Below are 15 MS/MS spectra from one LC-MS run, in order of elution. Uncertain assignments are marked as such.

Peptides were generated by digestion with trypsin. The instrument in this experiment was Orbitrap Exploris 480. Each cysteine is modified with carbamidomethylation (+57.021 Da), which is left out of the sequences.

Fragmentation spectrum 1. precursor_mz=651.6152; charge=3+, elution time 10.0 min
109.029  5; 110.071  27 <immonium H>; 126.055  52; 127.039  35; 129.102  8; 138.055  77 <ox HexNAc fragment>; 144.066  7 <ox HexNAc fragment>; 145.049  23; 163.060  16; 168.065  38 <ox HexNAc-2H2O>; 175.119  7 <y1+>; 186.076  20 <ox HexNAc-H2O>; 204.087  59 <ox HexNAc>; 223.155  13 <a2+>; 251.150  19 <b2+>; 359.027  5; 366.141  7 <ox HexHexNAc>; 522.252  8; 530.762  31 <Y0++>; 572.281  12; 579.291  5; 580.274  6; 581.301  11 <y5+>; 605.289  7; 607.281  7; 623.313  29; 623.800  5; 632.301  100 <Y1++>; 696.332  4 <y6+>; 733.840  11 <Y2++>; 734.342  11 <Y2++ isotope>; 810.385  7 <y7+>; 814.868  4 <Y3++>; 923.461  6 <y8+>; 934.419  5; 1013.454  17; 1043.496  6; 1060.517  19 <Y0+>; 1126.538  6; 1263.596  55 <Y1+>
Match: HLN[+892.3172]DTFSAR
Match confidence: 90%
Explained intensity: 67%; Stretches of unproven order: T5-A8

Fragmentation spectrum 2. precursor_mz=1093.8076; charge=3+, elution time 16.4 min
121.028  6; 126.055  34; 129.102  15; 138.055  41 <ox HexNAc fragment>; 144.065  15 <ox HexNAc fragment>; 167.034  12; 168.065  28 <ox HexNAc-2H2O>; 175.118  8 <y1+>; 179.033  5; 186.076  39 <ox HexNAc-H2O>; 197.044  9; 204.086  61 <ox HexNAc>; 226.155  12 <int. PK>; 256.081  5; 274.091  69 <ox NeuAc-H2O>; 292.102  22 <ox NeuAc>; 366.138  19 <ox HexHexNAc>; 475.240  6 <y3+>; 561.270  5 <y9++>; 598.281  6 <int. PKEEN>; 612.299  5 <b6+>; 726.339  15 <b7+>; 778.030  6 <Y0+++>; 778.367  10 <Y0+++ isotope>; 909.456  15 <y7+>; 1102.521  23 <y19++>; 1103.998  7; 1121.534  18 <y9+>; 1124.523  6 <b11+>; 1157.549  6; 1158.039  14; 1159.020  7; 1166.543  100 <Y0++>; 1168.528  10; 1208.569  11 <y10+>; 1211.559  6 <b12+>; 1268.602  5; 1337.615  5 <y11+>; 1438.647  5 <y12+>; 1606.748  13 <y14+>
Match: GAPKEENPATESPDTGLYYHR and O-linked sugar of composition HexNAc1Hex1NeuAc2 (+947.323 Da), position not fixed by the fragments
Match confidence: 90%

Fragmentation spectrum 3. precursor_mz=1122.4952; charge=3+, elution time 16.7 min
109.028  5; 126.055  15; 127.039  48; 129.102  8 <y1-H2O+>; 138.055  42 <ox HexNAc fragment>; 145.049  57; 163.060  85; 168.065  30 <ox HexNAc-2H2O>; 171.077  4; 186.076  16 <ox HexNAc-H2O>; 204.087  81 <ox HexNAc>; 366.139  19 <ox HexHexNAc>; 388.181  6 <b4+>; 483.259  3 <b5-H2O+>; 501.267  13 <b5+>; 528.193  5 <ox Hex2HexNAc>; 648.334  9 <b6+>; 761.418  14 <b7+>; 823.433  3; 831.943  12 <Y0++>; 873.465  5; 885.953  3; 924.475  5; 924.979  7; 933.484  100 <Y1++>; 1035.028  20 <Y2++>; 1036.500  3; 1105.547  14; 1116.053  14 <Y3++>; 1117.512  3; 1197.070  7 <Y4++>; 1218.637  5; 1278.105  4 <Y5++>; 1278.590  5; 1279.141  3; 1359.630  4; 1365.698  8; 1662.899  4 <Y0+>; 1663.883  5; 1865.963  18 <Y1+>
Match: SGDKIFIGNVN[+1702.5813]NSGLK
Match confidence: 90%
Explained intensity: 60%; Stretches of unproven order: S1-K4, G8-K16

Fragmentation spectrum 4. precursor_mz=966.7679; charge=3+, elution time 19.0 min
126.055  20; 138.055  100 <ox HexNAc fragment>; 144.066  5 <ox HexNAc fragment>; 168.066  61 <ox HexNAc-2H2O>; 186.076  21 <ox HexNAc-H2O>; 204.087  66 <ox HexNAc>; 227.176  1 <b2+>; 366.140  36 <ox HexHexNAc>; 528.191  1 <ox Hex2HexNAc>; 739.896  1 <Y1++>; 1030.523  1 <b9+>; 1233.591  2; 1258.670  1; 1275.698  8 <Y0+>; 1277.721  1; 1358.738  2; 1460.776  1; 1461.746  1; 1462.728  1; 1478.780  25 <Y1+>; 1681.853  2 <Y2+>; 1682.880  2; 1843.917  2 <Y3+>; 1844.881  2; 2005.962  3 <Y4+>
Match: ILLN[+1622.5816]CTVTDVK
Match confidence: 90%
Explained intensity: 91%; Stretches of unproven order: L3-D9, V10-K11

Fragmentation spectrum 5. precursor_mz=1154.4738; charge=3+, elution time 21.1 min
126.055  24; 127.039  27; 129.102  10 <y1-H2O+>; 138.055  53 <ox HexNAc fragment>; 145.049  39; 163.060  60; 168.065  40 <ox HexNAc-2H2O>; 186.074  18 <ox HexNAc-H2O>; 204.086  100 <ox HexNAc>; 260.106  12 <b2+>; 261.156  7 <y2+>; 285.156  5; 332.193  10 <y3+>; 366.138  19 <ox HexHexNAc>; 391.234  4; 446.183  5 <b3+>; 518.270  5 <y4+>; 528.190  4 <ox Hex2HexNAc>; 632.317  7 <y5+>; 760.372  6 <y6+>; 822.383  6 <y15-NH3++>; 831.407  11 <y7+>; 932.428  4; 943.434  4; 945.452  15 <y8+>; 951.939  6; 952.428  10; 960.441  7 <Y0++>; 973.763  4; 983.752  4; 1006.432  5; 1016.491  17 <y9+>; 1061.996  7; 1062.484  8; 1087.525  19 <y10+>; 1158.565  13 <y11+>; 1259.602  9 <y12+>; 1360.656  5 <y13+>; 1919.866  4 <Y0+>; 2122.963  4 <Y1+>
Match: MQWN[+1540.5285]TTAAANAQNWANK as its M+1 isotope
Match confidence: 90%
Explained intensity: 66%; Stretches of unproven order: M1-Q2, N16-K17

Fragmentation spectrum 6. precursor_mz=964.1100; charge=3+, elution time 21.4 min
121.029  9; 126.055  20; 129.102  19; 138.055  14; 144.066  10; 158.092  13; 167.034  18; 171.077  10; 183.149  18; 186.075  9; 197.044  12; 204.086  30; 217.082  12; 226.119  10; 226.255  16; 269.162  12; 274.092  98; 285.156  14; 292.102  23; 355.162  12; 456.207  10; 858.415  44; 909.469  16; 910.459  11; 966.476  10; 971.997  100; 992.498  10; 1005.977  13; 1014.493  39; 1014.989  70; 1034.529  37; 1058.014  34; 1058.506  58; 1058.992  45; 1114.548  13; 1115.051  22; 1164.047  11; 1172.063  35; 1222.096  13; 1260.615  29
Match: unidentified

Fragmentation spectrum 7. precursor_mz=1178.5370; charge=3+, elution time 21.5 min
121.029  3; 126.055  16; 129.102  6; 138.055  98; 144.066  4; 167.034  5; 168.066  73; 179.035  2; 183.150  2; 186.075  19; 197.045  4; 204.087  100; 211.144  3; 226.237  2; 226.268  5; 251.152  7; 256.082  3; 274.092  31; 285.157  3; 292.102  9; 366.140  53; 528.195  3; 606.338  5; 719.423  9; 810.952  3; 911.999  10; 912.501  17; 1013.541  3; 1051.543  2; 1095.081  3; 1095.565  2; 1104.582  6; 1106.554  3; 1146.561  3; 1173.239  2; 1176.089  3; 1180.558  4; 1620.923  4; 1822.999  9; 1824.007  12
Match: none found

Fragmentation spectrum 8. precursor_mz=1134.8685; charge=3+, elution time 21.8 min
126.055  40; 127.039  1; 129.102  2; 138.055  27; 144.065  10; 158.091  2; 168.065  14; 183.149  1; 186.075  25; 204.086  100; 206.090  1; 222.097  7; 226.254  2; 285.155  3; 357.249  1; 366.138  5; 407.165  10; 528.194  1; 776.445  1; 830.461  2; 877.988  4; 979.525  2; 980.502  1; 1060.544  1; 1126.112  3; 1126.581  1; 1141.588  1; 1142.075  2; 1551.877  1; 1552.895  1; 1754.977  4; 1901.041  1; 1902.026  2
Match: unassigned

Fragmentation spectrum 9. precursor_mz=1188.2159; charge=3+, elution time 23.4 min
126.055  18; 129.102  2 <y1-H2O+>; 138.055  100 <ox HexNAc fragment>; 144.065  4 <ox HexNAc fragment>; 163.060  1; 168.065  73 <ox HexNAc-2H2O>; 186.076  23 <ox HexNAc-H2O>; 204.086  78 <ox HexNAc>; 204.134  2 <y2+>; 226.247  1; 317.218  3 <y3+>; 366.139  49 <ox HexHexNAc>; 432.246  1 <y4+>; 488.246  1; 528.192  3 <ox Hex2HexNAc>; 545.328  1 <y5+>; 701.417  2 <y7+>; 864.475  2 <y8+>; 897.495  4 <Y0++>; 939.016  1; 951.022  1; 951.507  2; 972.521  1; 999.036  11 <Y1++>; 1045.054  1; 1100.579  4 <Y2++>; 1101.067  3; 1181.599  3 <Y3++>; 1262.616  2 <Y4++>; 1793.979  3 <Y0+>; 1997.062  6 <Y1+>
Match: IISKNCTLYGVLDIGK with an N-glycan of about 1769 Da, composition not settled
Match confidence: 90%

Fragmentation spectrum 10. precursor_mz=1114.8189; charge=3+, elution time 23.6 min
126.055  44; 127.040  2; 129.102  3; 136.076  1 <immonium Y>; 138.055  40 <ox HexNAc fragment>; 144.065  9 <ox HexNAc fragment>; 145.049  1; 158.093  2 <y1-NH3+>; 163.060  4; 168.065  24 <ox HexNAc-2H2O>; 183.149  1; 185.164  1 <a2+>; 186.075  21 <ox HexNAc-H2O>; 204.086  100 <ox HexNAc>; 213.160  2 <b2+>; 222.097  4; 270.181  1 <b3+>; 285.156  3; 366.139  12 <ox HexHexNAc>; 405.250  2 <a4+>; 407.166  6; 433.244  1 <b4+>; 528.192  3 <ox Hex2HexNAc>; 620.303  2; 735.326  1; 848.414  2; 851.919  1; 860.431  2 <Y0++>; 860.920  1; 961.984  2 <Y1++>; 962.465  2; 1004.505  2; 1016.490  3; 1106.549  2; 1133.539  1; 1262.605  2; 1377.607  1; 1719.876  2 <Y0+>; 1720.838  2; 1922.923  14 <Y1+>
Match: IVGYLDEEGVLDQN[+1622.5816]R
Match confidence: 90%
Explained intensity: 72%; Stretches of unproven order: I1-V2, L5-R15

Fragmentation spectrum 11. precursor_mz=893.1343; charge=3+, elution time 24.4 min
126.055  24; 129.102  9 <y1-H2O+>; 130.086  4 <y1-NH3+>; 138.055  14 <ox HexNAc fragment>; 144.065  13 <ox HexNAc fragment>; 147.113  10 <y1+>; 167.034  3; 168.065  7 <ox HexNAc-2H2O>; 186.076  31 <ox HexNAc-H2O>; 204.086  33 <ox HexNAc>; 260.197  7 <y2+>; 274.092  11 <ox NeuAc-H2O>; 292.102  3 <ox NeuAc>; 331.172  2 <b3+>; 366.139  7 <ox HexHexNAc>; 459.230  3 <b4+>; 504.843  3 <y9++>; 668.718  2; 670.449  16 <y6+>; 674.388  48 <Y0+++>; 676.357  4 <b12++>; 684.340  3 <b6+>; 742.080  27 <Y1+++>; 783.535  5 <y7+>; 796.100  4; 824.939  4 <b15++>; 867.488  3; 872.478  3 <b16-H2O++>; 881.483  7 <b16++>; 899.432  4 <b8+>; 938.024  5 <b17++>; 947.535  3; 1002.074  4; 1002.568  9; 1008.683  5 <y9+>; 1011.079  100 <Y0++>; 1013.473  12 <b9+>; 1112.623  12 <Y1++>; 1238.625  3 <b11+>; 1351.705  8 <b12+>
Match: SSRQPQSQNPKLPLSILK and O-linked sugar of composition HexNAc1Hex1NeuAc1 (+656.228 Da), position not fixed by the fragments
Match confidence: 90%

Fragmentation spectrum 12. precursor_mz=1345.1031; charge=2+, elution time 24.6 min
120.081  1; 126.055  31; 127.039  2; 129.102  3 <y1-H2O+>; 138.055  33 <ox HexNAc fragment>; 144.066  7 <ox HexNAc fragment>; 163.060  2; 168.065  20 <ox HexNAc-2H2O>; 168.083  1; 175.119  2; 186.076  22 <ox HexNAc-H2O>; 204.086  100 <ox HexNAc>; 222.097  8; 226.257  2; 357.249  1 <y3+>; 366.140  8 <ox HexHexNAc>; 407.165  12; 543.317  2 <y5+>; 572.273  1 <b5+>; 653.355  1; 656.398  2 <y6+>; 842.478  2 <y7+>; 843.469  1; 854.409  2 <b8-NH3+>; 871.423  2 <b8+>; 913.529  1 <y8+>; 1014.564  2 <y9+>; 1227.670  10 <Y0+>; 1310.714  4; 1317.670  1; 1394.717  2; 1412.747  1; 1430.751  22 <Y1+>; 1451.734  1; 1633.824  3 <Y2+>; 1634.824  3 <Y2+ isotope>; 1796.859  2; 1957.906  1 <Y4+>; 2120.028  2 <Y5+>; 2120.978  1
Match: N[+1460.5288]VTAWLGEPLK as its M+1 isotope
Match confidence: 90%
Explained intensity: 77%; Stretches of unproven order: N1-V2, G7-E8, P9-K11

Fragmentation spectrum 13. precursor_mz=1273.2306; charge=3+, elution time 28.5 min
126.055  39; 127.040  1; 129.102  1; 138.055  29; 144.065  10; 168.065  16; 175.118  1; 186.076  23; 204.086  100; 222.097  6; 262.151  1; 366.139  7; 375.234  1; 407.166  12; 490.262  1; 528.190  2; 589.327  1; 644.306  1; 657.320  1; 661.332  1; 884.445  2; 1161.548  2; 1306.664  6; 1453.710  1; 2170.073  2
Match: unidentified

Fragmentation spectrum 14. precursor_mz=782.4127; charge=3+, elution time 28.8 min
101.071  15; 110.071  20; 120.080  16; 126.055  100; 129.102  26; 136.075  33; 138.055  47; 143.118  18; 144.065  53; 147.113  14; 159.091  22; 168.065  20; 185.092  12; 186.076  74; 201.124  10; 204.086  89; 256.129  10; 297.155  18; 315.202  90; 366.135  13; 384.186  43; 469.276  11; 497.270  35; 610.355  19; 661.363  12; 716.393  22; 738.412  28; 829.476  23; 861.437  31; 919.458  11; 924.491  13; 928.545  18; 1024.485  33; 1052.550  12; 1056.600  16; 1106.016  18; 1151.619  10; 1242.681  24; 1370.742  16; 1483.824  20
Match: no reliable match

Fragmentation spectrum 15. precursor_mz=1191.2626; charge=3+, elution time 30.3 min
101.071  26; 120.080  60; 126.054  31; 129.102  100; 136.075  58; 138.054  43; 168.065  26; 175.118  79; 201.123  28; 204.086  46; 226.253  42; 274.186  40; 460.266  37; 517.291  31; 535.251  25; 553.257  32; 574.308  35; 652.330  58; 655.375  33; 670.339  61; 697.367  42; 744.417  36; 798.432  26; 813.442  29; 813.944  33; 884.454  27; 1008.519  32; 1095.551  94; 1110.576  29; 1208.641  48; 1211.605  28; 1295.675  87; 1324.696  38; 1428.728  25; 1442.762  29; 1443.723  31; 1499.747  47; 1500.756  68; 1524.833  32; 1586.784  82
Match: unknown